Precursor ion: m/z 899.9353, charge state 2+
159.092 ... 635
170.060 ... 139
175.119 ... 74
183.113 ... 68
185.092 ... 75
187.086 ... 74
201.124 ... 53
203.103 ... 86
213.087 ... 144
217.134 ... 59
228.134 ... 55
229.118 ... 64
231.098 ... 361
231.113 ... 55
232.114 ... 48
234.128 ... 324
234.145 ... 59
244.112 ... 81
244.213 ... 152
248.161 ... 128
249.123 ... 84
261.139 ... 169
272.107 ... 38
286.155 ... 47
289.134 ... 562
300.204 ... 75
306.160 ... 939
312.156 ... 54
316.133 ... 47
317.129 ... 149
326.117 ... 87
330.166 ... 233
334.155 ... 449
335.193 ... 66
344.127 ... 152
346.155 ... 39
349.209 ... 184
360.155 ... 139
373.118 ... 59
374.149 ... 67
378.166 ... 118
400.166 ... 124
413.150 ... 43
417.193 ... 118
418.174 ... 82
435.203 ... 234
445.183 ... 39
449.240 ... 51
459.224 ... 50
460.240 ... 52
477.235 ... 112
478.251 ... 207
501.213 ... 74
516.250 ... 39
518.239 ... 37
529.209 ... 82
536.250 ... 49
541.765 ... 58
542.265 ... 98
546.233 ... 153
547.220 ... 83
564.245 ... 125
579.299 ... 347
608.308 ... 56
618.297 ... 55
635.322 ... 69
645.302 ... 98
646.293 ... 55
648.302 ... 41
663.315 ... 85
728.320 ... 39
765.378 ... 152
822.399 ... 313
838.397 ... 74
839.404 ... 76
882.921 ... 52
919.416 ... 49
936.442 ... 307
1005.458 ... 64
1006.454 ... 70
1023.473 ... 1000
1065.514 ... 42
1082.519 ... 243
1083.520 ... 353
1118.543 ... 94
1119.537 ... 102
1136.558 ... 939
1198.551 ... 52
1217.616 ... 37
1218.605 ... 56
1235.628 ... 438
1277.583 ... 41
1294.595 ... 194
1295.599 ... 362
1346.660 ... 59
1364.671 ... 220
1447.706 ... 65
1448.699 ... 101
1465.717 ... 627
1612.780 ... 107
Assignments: 248.161 -> y2 | 349.209 -> y3 | 478.251 -> y4 | 579.299 -> y5 | 765.378 -> y6 | 822.399 -> y7 | 936.442 -> y8 | 1023.473 -> y9 | 1136.558 -> y10 | 1235.628 -> y11 | 1364.671 -> y12 | 1465.717 -> y13 | 1612.780 -> y14 | 334.155 -> b2 | 435.203 -> b3 | 564.245 -> b4 | 663.315 -> b5 | 460.240 -> y4-H2O | 919.416 -> y8-NH3 | 1005.458 -> y9-H2O | 1006.454 -> y9-NH3 | 1118.543 -> y10-H2O | 1119.537 -> y10-NH3 | 1217.616 -> y11-H2O | 1218.605 -> y11-NH3 | 1346.660 -> y12-H2O | 1447.706 -> y13-H2O | 1448.699 -> y13-NH3 | 417.193 -> b3-H2O | 546.233 -> b4-H2O | 645.302 -> b5-H2O | 306.160 -> a2 | 536.250 -> a4 | 635.322 -> a5 | 183.113 -> internal LS-H2O | 185.092 -> internal TT-H2O | 201.124 -> internal LS | 203.103 -> internal TT | 213.087 -> internal TE-H2O | 229.118 -> internal EV | 231.098 -> internal TE | 231.113 -> internal FT-H2O | 249.123 -> internal FT | 312.156 -> internal TEV-H2O | 330.166 -> internal TEV | 360.155 -> internal FTE-H2O | 378.166 -> internal FTE | 445.183 -> internal SNGW | 477.235 -> internal FTEV | 159.092 -> immonium W
Shortlist:
  WFTEVLSNGWTETTK, 99%
PTMs: none; Chemical formula: C83H119N19O26; Precursor mass error: -0.7 ppm; Backbone bonds with an ion: 13 of 14; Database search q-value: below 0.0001; Species: Entamoeba histolytica; Order not shown by the fragments: T14-K15

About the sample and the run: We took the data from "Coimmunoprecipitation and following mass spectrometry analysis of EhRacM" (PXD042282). The sample originates from Entamoeba histolytica HM-1:IMSS. enzyme=trypsin. Acquisition instrument: Orbitrap Fusion Lumos.